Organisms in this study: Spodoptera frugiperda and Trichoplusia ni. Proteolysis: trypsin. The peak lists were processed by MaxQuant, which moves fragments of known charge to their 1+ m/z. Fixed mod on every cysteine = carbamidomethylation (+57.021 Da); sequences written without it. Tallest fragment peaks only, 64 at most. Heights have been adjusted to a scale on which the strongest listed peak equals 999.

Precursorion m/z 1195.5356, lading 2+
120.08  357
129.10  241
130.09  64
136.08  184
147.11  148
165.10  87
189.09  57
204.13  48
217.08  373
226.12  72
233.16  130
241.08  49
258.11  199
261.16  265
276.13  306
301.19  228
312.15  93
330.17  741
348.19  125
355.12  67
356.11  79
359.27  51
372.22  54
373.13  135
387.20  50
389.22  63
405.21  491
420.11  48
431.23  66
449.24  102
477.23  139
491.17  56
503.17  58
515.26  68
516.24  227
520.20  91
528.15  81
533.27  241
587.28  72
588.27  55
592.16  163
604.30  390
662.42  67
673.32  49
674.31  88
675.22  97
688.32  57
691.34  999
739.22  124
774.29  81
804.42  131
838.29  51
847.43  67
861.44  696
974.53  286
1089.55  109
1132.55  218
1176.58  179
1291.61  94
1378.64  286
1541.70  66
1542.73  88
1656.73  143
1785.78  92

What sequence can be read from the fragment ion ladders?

At charge 2+, a precursor m/z of 1195.5356 gives a neutral mass of 2389.057 Da.

y series read C-terminus first; origin at water plus a proton (19.018):
y1 147.11: +128.09 = K
y2 261.16: +114.05 = N
y3 348.19: +87.03 = S
y4 405.21: +57.02 = G
y5 533.27: +128.06 = Q
y6 604.30: +71.03 = A
y7 691.34: +87.04 = S
y8 804.42: +113.08 = L/I
y9 861.44: +57.02 = G
y10 974.53: +113.09 = L/I
y11 1089.55: +115.02 = D
y12 1176.58: +87.03 = S
y13 1291.61: +115.03 = D
y14 1378.64: +87.03 = S
y15 1541.70: +163.06 = Y
y16 1656.73: +115.03 = D
y17 1785.78: +129.05 = E
Whole peptide (MH+) minus the last y ion: 604.28 = an unassigned stretch

b fragments, read from the N-terminus, starting with one proton (1.007):
b2 217.08: +216.07 = maybe D + T, or E + S; order not shown
b3 330.17: +113.09 = L/I
b4 477.23: +147.06 = F

The complement of y 1785.78 lies 128.06 from b 477.23: Q

What the steps support is [gap 216.07]LFQEDYSDSDLGLSAQGSNK; they leave the rest open. Leu and Ile weigh the same, so both are written L.

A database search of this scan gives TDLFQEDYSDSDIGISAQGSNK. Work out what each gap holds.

216.07 = TD (calculated 216.075)
Peptide mass: 2389.056 Da (calculated).

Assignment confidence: confident
Marked peaks: imm F at 120.08, y1-H2O at 129.10, y1-NH3 at 130.09, imm Y at 136.08, y1 at 147.11, a2 at 189.09, b2 at 217.08, int. QE at 258.11, y2 at 261.16, int. FQ at 276.13, b3-H2O at 312.15, b3 at 330.17, y3 at 348.19, int. QED-H2O at 355.12, int. QED at 373.13, int. LFQ at 389.22, y4 at 405.21, a4 at 449.24, b4 at 477.23, y5-H2O at 515.26, y5-NH3 at 516.24, int. FQED at 520.20, y5 at 533.27, b5-H2O at 587.28, y6 at 604.30, y7-H2O at 673.32, y7-NH3 at 674.31, y7 at 691.34, y8 at 804.42, y9 at 861.44, y10 at 974.53, y11 at 1089.55, y12 at 1176.58, y13 at 1291.61, y14 at 1378.64, y15 at 1541.70, y16 at 1656.73, y17 at 1785.78